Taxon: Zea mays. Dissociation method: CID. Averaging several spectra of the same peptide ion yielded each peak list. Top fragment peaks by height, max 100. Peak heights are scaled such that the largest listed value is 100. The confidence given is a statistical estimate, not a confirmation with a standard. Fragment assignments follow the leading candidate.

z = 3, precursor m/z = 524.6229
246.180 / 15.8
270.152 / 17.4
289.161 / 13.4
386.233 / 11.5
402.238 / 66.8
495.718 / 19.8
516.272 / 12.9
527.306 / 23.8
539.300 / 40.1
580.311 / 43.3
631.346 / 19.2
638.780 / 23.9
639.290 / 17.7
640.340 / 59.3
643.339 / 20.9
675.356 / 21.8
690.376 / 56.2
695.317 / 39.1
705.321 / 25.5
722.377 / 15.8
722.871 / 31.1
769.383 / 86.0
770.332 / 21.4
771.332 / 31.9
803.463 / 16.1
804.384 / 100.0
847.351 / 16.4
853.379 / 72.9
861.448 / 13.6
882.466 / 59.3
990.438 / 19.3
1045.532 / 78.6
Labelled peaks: 289.161: y2, 402.238: y3, 539.300: y4, 270.152: y4^2, 640.340: y5, 769.383: y6, 882.466: y7, 1045.532: y8, 722.377: y12^2, 527.306: b5, 690.376: b6, 803.463: b7
Match: KGEVIYLETHINR, probability 0.99
Modifications: none
Formula: C70H114N20O21
Calculated mass: 1570.8467 Da
Intensity explained: 48%
Cleavages seen: 8 of 12
Order taken from the database: G2-I5, N12-R13